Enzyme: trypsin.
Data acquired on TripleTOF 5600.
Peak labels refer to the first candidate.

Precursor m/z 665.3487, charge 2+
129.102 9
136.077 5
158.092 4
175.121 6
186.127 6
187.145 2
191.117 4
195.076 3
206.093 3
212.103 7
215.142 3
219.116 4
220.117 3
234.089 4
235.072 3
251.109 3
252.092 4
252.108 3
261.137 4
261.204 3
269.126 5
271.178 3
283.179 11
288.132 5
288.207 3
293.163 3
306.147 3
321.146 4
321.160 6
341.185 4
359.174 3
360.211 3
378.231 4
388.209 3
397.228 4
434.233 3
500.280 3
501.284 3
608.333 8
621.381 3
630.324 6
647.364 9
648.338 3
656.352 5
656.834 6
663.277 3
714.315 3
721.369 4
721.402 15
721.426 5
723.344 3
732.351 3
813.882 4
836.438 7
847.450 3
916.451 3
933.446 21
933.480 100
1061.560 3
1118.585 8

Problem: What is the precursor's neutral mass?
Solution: 1328.683 Da, found by subtracting 1.00728 from the m/z and multiplying the difference by 2.

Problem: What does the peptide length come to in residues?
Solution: It contains 12 residues.

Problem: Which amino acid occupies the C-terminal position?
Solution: Arginine, i.e. R.

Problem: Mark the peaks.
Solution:
933.48 y8
721.40 y6
283.18 int(PGK)
647.36 y5-NH3
608.33 y11²⁺
1118.59 y10
212.10 b2
836.44 y7
656.83 p-NH3²⁺
175.12 y1
186.13 int(GK)
136.08 Y immonium
656.35 p-H2O²⁺
269.13 b3
158.09 y1-NH3
341.19 int(KPD)
397.23 b4
195.08 b2-NH3
916.45 y8-NH3
1061.56 y9
251.11 b3-H2O
288.21 y2
434.23 y3-NH3
271.18 y2-NH3

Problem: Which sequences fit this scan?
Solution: {"NPGKPDGVNYIR": 0.99}

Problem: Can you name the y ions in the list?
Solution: y1, y2, y6, y7, y8, y9, y10 and y11.

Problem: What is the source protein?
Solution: Junctional adhesion molecule C (JAM3, Q9BX67), residues 284 to 295.

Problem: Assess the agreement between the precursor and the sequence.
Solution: Taking 665.3491 as the calculated m/z, the error equals -0.6 ppm.

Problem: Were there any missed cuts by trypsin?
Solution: None.